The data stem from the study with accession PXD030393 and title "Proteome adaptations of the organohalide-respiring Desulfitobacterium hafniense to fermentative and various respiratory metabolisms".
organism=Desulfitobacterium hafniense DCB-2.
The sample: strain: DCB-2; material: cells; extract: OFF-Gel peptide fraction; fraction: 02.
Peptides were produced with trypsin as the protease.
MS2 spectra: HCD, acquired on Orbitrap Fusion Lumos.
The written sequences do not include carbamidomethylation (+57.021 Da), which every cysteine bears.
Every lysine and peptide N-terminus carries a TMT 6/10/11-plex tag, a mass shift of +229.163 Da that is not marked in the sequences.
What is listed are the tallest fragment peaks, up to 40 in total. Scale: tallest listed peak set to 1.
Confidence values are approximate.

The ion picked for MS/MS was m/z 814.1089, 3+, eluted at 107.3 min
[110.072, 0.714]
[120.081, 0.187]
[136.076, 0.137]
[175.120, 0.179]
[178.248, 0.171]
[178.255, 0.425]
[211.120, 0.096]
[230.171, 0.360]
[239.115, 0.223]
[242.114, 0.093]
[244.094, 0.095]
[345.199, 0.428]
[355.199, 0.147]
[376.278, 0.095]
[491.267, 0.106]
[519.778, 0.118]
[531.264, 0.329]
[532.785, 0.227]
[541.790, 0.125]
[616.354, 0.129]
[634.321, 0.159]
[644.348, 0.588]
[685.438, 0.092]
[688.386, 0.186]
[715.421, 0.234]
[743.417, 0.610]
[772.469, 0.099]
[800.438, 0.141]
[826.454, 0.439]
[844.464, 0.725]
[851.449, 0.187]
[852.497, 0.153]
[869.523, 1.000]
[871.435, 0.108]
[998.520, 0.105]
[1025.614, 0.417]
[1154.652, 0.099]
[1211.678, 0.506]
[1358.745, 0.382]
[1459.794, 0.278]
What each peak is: 175.12 = y1, 685.44 = y6, 772.47 = y7, 869.52 = y8, 1025.61 = y10, 1154.65 = y11, 1211.68 = y12, 1358.75 = y13, 1459.79 = y14, 345.20 = b1, 531.26 = b3, 644.35 = b4, 743.42 = b5, 844.46 = b6, 491.27 = b7^2+, 541.79 = b8^2+, 852.50 = y8-NH3, 826.45 = b6-H2O, 532.79 = b8-H2O^2+, 616.35 = a4, 715.42 = a5, 211.12 = int. TH-CO, 239.12 = int. TH, 242.11 = int. PSG, 244.09 = int. GEG, 355.20 = int. PSGL, 110.07 = H immonium, 120.08 = F immonium, 230.17 = intact tag
Sequence: N(+0.98)GELVTHTFGEGVPSGLLNLR (confidence 99%)
Monoisotopic mass: 2439.2961 Da; Error: +3.6 ppm; Cleavages seen: 14 of 20; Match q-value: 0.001; From protein: histidine kinase (Dhaf_1231, B8G173); Residues: 101-121; Species: Desulfitobacterium hafniense; Observed mass: 2439.305 Da